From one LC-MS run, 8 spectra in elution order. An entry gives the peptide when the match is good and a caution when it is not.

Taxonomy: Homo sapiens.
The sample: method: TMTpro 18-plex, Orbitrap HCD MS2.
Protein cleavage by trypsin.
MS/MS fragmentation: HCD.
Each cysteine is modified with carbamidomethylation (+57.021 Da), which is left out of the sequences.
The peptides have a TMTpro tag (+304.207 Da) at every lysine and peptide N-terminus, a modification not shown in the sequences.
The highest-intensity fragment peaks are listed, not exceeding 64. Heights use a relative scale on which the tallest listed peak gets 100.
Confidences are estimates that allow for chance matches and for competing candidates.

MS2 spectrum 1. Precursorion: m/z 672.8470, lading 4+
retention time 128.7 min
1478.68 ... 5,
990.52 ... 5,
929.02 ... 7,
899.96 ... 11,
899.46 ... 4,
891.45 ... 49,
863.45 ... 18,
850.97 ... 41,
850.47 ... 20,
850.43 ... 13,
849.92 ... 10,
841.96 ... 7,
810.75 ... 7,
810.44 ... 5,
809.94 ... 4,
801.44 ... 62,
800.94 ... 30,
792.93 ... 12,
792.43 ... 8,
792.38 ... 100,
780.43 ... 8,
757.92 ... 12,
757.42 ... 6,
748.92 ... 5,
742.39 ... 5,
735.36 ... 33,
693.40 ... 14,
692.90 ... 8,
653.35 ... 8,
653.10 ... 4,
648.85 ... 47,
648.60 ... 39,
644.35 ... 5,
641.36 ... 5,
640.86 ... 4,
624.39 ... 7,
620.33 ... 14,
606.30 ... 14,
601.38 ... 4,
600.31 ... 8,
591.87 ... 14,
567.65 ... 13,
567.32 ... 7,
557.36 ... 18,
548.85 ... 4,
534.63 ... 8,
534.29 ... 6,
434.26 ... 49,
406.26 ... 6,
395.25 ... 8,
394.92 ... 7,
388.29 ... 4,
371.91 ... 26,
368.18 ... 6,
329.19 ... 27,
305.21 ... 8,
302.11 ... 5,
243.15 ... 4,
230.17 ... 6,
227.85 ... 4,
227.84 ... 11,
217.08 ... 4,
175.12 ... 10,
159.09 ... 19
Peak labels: 159.09 = W immonium, 175.12 = y1, 217.08 = int(SE), 243.15 = y4^2, 302.11 = int(WN[Deamidated]), 305.21 = cleaved tag, 329.19 = y3, 371.91 = y7^3, 406.26 = a1, 434.26 = b1, 548.85 = y7-NH3^2, 557.36 = y7^2, 591.87 = y8-H3PO4^2, 620.33 = b2, 640.86 = y8^2, 641.36 = y8^2+i, 692.90 = y10-H3PO4^2, 693.40 = y10-H3PO4^2+i, 735.36 = b3, 757.42 = y11-H3PO4^2, 792.38 = b4, 800.94 = y12-H3PO4^2, 849.92 = y12^2, 850.43 = y12^2+i, 850.47 = y13-H3PO4^2, 863.45 = a5, 891.45 = b5, 899.46 = y13^2, 990.52 = b6
ID: EWN[Deamidated]GVVSESDS[Phospho]PVKRPGR, 90%
Modifications: deamidation on N3 and phosphorylation on S11 | Formula: C101[13C]14H185N28[15N]4O39P | Precursor error: +0.9 ppm | Protein's organism: Homo sapiens

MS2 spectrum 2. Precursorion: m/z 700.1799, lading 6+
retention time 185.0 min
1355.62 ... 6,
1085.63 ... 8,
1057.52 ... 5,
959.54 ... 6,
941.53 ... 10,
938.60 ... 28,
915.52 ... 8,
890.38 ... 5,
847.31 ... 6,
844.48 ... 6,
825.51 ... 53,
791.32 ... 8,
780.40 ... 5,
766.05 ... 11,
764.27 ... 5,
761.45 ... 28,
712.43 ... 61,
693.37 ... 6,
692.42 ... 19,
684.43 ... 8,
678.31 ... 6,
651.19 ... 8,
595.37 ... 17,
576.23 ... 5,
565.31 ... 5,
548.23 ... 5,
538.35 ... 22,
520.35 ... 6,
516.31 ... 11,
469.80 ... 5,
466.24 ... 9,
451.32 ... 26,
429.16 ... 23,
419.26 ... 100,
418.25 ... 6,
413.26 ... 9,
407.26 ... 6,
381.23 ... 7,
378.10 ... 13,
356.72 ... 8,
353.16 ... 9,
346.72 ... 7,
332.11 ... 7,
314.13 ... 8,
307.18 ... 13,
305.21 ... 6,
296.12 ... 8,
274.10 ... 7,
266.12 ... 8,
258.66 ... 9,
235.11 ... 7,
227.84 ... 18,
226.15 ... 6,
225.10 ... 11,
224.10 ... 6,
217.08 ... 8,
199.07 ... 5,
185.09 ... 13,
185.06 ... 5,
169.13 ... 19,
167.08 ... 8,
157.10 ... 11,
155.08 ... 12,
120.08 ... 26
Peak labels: 120.08 = F immonium, 155.08 = int(GP), 157.10 = int(PS-CO), 167.08 = int(PS-H2O), 185.09 = int(PS), 199.07 = int(SE-H2O), 217.08 = int(SE), 225.10 = int(SH), 235.11 = int(FS), 266.12 = int(HQ), 274.10 = int(SEG), 296.12 = int(PSE-H2O), 305.21 = cleaved tag, 314.13 = int(PSE), 332.11 = int(DSE), 346.72 = y4^2, 353.16 = int(SHQ), 381.23 = y5-H3PO4^2, 407.26 = int(PPVL), 419.26 = b1, 429.16 = int(PSED), 451.32 = y1, 466.24 = int(LSHQ), 516.31 = b2, 520.35 = int(PPVLI), 538.35 = y2, 576.23 = int(PSEDF), 595.37 = y3, 684.43 = a4, 692.42 = y4, 712.43 = b4, 761.45 = y5-H3PO4, 825.51 = b5, 938.60 = b6, 959.54 = y7-H3PO4, 1057.52 = y7, 1085.63 = b7
ID: NPPVLIM[Oxidation]NDSEGPVPSEDFSGAVLSHQPTS[Phospho]PGSK selected as M+1, 90%
Modifications: oxidation on M7 and phosphorylation on S30 | Formula: C167[13C]14H287N42[15N]4O63PS | Protein's organism: Homo sapiens

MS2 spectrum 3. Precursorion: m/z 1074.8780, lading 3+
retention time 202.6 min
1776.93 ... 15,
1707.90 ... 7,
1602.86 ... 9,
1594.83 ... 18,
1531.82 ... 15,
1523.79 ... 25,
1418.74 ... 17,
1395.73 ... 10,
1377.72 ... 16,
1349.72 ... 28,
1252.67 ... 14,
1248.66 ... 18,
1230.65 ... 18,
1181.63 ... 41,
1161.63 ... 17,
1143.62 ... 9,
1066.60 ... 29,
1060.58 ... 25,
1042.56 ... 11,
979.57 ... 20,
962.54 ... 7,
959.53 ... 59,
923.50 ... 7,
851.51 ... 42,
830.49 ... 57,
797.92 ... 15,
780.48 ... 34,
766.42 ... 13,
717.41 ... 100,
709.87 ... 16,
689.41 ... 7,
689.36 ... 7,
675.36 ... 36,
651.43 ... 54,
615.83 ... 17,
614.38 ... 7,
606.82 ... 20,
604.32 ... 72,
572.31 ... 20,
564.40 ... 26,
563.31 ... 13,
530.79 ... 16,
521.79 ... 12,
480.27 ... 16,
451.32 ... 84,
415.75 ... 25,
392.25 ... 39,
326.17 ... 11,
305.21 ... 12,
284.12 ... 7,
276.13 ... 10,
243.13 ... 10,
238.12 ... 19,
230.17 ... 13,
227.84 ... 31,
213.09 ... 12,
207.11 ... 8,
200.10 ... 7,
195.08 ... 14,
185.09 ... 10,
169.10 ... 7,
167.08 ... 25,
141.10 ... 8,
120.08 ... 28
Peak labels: 120.08 = F immonium, 141.10 = int(PA-CO), 169.10 = int(PA), 185.09 = int(PD-CO), 200.10 = int(QA), 213.09 = int(PD), 243.13 = int(LE), 276.13 = int(FQ), 305.21 = cleaved tag, 326.17 = int(PDI), 392.25 = b1, 451.32 = y1, 564.40 = y2, 604.32 = b3, 651.43 = y3, 689.41 = a4, 717.41 = b4, 780.48 = y4, 830.49 = b5, 851.51 = y5, 959.53 = b6, 962.54 = y6-NH3, 979.57 = y6, 1042.56 = b7-H2O, 1060.58 = b7, 1066.60 = y7, 1143.62 = b8-H2O, 1161.63 = b8, 1230.65 = b9-H2O, 1248.66 = b9, 1377.72 = b10-H2O, 1395.73 = b10, 1523.79 = b11, 1594.83 = b12, 1707.90 = b13, 1776.93 = b14-H3PO4
ID: SPDILETTSFQALS[Phospho]PANSQAESIK, 90%
Modifications: phosphorylation on S14 | Formula: C125[13C]14H227N30[15N]4O50P | Precursor error: -7.2 ppm | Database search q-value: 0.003 | Protein's organism: Homo sapiens

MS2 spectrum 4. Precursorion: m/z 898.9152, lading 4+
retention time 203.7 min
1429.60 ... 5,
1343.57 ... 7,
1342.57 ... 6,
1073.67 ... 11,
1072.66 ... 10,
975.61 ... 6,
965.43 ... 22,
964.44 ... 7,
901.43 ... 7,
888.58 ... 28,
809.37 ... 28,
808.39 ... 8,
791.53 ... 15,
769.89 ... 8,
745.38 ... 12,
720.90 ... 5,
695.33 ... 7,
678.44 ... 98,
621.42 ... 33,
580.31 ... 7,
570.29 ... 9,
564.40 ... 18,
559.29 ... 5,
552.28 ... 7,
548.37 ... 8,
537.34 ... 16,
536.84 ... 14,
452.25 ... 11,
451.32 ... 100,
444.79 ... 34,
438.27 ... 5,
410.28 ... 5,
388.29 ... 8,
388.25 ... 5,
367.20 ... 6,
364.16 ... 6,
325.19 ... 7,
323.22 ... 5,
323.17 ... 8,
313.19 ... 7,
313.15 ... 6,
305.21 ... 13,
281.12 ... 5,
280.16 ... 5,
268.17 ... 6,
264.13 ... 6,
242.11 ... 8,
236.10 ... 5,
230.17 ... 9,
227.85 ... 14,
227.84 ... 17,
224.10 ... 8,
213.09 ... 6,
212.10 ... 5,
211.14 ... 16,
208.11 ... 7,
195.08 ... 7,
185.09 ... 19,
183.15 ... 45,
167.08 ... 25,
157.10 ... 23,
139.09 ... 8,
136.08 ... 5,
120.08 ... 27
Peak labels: 120.08 = F immonium, 157.10 = int(PS-CO), 167.08 = int(PS-H2O), 183.15 = int(PL-CO), 185.09 = int(PS), 211.14 = int(PL), 212.10 = int(PN), 224.10 = int(GSP-H2O), 242.11 = int(GSP), 268.17 = int(PLG), 305.21 = cleaved tag, 313.15 = int(PNT), 325.19 = int(PLGG), 438.27 = int(PLGGI), 444.79 = y6^2, 451.32 = y1, 452.25 = b1, 536.84 = y8^2, 537.34 = y8^2+i, 564.40 = y2, 580.31 = b2, 621.42 = y3, 678.44 = y4, 791.53 = y5, 808.39 = b4, 888.58 = y6, 964.44 = b6-H3PO4, 975.61 = y7, 1072.66 = y8, 1073.67 = y8+i, 1342.57 = b9-NH3, 1343.57 = b9-NH3+i
ID: M[Oxidation]QNNSS[Phospho]PSIS[Phospho]PNTSFTSDGSPSPLGGIK selected as M+1, 15%; M[Oxidation]QN[Deamidated]NSSPSISPNTSFT[Phospho]S[Phospho]DGSPSPLGGIK, 10%; M[Oxidation]QNNSSPS[Phospho]IS[Phospho]PNTSFTSDGSPSPLGGIK selected as M+1, 5%; M[Oxidation]QNNSSPSIS[Phospho]PNTSFTSDGS[Phospho]PSPLGGIK selected as M+1, 5%

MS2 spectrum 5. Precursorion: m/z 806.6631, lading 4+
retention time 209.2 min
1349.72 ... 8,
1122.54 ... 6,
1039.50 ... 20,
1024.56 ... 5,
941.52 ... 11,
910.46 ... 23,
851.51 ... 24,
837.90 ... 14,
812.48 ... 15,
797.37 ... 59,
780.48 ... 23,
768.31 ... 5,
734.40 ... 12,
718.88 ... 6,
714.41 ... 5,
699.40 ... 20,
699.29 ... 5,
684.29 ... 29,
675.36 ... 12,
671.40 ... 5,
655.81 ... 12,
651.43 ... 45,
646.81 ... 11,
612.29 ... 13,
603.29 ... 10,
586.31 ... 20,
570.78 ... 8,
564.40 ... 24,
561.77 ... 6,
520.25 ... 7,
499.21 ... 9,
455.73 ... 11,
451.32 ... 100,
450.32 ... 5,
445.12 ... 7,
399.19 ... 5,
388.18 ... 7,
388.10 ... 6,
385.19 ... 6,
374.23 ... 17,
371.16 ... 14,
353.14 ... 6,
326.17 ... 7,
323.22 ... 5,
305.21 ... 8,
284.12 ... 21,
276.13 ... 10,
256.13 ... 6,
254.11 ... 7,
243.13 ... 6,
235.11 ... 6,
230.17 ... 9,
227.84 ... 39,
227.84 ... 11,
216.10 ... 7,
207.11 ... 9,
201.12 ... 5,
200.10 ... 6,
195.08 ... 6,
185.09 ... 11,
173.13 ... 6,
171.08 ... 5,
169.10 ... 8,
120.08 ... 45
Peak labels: 120.08 = F immonium, 169.10 = int(PA), 173.13 = int(LS-CO), 185.09 = int(SP), 200.10 = int(QA), 201.12 = int(LS), 207.11 = int(SF-CO), 216.10 = int(SQ), 235.11 = int(SF), 243.13 = int(LE), 256.13 = int(SPA), 276.13 = int(FQ), 284.12 = int(PAN[Deamidated]), 305.21 = cleaved tag, 326.17 = int(PDI), 371.16 = int(SPAN[Deamidated]), 451.32 = y1, 499.21 = int(PAN[Deamidated]SQ), 564.40 = y2, 586.31 = b3-H3PO4, 651.43 = y3, 675.36 = y10^2, 684.29 = b3, 699.40 = b4-H3PO4, 718.88 = y11^2, 780.48 = y4, 797.37 = b4, 812.48 = b5-H3PO4, 851.51 = y5, 910.46 = b5, 941.52 = b6-H3PO4, 1039.50 = b6, 1122.54 = b7-H2O, 1349.72 = y10
ID: S[Phospho]PDILETTSFQALSPAN[Deamidated]SQAESIK, 80%; S[Phospho]PDILETTSFQALSPANSQ[Deamidated]AESIK, 10%
Protein's organism: Homo sapiens

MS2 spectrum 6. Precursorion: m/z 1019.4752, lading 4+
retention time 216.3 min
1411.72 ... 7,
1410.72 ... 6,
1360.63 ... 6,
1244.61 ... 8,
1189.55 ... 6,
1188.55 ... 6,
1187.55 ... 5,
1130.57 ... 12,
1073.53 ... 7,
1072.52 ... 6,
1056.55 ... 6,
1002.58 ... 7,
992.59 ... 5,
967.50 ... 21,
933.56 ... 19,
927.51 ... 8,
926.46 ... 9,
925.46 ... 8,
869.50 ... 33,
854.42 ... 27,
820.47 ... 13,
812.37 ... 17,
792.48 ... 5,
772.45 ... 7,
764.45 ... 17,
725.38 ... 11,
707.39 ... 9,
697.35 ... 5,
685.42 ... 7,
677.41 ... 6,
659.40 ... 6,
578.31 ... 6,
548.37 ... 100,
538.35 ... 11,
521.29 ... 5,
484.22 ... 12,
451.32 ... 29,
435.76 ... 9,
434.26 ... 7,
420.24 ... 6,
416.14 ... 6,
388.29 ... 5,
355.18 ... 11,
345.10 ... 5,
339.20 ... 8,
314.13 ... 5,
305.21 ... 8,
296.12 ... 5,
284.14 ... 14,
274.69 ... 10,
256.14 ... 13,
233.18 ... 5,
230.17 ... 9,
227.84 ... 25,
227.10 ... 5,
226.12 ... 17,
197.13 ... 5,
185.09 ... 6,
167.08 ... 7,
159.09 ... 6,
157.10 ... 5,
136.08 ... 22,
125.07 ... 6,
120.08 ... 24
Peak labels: 120.08 = F immonium, 136.08 = Y immonium, 157.10 = int(SP-CO), 159.09 = W immonium, 167.08 = int(SP-H2O), 185.09 = int(SP), 226.12 = int(PQ), 227.10 = int(PE), 256.14 = int(PW-CO), 274.69 = y2^2, 284.14 = int(PW), 296.12 = int(SPE-H2O), 305.21 = cleaved tag, 314.13 = int(SPE), 339.20 = int(PQL), 355.18 = int(PWA), 451.32 = y1, 484.22 = int(PWAE), 521.29 = b2, 548.37 = y2, 578.31 = b3, 659.40 = y3-H2O, 677.41 = y3, 697.35 = y9-NH3^2, 725.38 = b4, 764.45 = y4, 854.42 = b5, 927.51 = y5, 967.50 = b6, 1056.55 = y6, 1130.57 = b7, 1244.61 = b8, 1410.72 = y9, 1411.72 = y9+i
ID: SEGFELYNNS[Phospho]TQN[Deamidated]GSPESPQLPWAEYSEPK, 45%; SEGFELYNNSTQNGS[Phospho]PESPQLPWAEYSEPK selected as M+1, 15%; SEGFELYNNSTQNGSPES[Phospho]PQLPWAEYSEPK selected as M+1, 15%; SEGFELYNN[Deamidated]S[Phospho]TQNGSPESPQLPWAEYSEPK, 5%

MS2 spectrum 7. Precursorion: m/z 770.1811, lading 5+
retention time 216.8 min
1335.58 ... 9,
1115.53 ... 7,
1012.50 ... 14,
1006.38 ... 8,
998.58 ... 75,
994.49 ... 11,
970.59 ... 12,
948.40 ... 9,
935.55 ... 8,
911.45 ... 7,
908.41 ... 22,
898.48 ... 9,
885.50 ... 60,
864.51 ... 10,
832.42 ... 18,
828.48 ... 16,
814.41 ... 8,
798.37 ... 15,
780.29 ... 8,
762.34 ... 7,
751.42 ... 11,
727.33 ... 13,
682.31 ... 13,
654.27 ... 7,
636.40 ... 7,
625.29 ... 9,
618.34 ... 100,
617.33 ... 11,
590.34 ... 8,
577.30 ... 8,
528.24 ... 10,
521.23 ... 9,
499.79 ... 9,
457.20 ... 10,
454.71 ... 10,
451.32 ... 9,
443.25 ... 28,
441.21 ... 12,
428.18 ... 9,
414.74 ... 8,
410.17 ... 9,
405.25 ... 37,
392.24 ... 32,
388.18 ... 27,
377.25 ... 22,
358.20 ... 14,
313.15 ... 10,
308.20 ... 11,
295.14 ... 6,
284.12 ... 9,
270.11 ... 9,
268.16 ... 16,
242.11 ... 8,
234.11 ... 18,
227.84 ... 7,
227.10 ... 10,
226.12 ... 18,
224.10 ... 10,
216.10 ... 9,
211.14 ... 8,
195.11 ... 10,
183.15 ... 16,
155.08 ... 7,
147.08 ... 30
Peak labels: 147.08 = y1, 155.08 = int(GP), 183.15 = int(PL-CO), 195.11 = int(PP), 211.14 = int(PL), 216.10 = y2-H2O, 224.10 = int(PGS-H2O), 226.12 = int(PQ), 227.10 = int(PE), 234.11 = y2, 242.11 = int(PGS), 268.16 = int(PLG), 270.11 = int(PN[Deamidated]G), 284.12 = int(PEG), 295.14 = int(PQS-H2O), 308.20 = int(PPI), 313.15 = int(PQS), 388.18 = y4, 392.24 = b1, 405.25 = int(PPPI), 428.18 = int(PN[Deamidated]GSA), 441.21 = int(PQSQ), 457.20 = y5-H3PO4, 528.24 = y6-H3PO4, 577.30 = int(PPIPN[Deamidated]G), 590.34 = a3, 617.33 = int(PPPIPN[Deamidated]), 618.34 = b3, 625.29 = y7-H3PO4, 682.31 = y8-H3PO4, 780.29 = y8, 828.48 = b5, 885.50 = b6, 908.41 = y10-H3PO4, 970.59 = a7, 998.58 = b7, 1006.38 = y10, 1335.58 = y15-H3PO4
ID: SPEPLGLPQSQSAQALTPPPIPN[Deamidated]GSAPEGPAS[Phospho]PGSQ, 90%
Modifications: deamidation on N23 and phosphorylation on S32 | Formula: C158[13C]7H262N41[15N]2O60P | Precursor error: +0.2 ppm | Protein's organism: Homo sapiens

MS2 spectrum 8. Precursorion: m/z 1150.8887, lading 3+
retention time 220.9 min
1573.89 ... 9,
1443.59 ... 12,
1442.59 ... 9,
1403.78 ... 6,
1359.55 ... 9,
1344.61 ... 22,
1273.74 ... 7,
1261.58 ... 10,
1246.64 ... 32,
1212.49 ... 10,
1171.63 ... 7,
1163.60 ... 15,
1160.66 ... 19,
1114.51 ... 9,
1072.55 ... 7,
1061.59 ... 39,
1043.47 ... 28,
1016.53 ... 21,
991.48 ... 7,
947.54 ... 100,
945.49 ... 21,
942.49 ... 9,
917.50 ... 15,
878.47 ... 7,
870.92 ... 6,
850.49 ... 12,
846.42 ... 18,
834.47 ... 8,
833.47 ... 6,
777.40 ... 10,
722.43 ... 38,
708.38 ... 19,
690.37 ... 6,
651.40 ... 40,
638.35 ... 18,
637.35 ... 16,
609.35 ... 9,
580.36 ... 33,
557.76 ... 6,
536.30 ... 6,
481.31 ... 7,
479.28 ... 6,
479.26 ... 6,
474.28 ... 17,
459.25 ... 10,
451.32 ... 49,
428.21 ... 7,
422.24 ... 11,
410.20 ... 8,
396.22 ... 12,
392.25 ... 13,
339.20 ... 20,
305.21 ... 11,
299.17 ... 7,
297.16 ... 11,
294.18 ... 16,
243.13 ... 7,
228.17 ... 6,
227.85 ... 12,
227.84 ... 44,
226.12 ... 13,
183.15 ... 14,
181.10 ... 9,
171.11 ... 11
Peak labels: 171.11 = int(VA), 226.12 = int(PQ), 243.13 = int(LE), 297.16 = int(PQA), 299.17 = int(LQG), 305.21 = cleaved tag, 339.20 = int(PLQ), 392.25 = b1, 396.22 = int(PLQG), 428.21 = int(QGLE), 451.32 = y1, 474.28 = y6^2, 479.28 = b2, 536.30 = b3, 580.36 = y2, 609.35 = a4, 637.35 = b4, 638.35 = int(PLQGLE), 651.40 = y3, 690.37 = b5-H2O, 708.38 = b5, 722.43 = y4, 777.40 = b6-H3PO4, 833.47 = y5-NH3, 850.49 = y5, 947.54 = y6, 1043.47 = b8-H3PO4, 1061.59 = y7, 1114.51 = b9-H3PO4, 1160.66 = y8, 1212.49 = b9, 1261.58 = b10-H3PO4, 1273.74 = y9, 1359.55 = b10, 1442.59 = b11-H3PO4, 1443.59 = b11-H3PO4+i
ID: SSGTAS[Phospho]S[Phospho]VAFT[Phospho]PLQGLEIVNPQAAEK, 98%
Modifications: phosphorylation on S6, phosphorylation on S7 and phosphorylation on T11 | Formula: C129[13C]14H237N32[15N]4O55P3 | Precursor error: +0.7 ppm | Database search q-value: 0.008 | Protein's organism: Homo sapiens